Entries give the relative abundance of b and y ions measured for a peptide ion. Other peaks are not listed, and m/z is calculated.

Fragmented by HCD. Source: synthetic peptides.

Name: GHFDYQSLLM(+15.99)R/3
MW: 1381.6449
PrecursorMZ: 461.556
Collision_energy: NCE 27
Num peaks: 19
175.119 11 y1
195.088 23 b2
218.123 7 y3++
274.665 9 y4++
310.627 3 b5++
318.181 2 y5++
322.154 23 y2
342.156 10 b3
374.656 6 b6++
418.172 4 b7++
435.238 100 y3
457.183 48 b4
548.323 34 y4
620.246 48 b5
635.354 75 y5
748.305 16 b6
763.413 2 y6
835.337 16 b7
948.421 2 b8

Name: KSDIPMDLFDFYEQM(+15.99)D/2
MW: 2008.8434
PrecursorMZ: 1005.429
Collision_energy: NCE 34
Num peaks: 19
134.045 3 y1
216.134 7 b2
281.080 100 y2
331.161 32 b3
409.139 30 y3
444.245 71 b4
524.263 1 b9++
538.181 3 y4
541.298 2 b5
581.776 2 b10++
655.310 2 b11++
672.339 11 b6
787.365 22 b7
801.363 2 b13++
900.450 15 b8
1047.518 12 b9
1162.545 20 b10
1309.613 12 b11
1472.677 2 b12

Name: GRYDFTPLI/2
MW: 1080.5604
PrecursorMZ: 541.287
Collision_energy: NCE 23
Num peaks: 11
132.102 24 y1
245.186 3 y2
342.239 60 y3
370.672 4 b6++
419.198 67 b7++
443.286 4 y4
475.740 20 b8++
492.220 2 b4
639.289 5 b5
740.336 100 b6
950.473 58 b8

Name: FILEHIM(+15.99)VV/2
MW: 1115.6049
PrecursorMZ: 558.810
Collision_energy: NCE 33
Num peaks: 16
118.086 19 y1
217.155 26 y2
261.160 63 b2
364.190 9 y3
374.244 4 b3
377.218 6 b6++
450.736 12 b7++
477.274 7 y4
503.286 4 b4
614.333 33 y5
743.376 11 y6
753.429 40 b6
856.460 100 y7
900.465 53 b7
969.544 16 y8
999.533 10 b8

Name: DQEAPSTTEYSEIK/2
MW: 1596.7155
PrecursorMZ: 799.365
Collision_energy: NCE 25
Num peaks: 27
147.113 1 y1
244.093 37 b2
260.197 2 y2
373.135 39 b3
389.239 1 y3
444.173 27 b4
476.271 3 y4
541.225 1 b5
577.782 11 y10++
613.301 5 y11++
628.257 1 b6
639.335 2 y5
677.822 1 y12++
729.305 1 b7
741.852 1 y13++
768.377 2 y6
830.353 1 b8
869.425 4 y7
959.395 1 b9
970.473 3 y8
1057.505 4 y9
1122.459 1 b10
1154.558 100 y10
1225.595 19 y11
1338.533 1 b12
1354.637 12 y12
1451.617 1 b13